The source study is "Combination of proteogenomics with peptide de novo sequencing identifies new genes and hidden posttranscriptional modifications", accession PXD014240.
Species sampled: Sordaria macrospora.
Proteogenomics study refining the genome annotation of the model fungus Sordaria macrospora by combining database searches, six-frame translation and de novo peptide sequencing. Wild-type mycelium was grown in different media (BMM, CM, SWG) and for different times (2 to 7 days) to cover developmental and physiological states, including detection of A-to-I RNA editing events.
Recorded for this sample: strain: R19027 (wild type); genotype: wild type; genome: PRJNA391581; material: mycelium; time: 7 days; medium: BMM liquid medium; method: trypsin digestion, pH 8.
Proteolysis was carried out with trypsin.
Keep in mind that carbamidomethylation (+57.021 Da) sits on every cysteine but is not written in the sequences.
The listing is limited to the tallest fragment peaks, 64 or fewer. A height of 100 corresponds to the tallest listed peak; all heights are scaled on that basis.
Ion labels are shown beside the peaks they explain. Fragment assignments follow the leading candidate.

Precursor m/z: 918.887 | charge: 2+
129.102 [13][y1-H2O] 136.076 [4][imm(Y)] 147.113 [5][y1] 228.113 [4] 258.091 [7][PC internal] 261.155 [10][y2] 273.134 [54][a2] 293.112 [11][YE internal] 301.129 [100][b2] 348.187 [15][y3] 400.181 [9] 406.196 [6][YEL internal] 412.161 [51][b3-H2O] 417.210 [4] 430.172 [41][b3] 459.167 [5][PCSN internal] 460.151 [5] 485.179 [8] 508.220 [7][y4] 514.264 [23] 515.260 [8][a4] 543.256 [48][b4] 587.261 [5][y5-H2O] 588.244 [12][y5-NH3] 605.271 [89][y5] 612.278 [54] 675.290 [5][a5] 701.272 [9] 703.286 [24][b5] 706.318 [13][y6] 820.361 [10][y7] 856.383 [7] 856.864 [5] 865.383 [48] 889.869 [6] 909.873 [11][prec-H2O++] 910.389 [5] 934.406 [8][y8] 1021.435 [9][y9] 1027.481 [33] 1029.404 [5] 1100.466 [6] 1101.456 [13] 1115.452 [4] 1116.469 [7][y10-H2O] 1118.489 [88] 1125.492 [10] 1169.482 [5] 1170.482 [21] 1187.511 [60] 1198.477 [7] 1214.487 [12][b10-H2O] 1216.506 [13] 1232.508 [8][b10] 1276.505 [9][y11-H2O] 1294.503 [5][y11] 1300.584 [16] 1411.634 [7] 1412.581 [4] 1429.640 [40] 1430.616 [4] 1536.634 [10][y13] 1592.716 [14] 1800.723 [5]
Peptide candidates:
1. HYELCP[Oxidation]SNNTPCSNK: high, 90%
Chemical formula: C74H113N23O28S2
Calculated mass: 1835.7567 Da
Intensity explained: 53%
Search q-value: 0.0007
Protein: Uncharacterized protein (SMACR_05495, A0A8S8ZTU5)
Protein positions: 167-181
Organism: Sordaria macrospora
Residues the ladder does not order: H1-Y2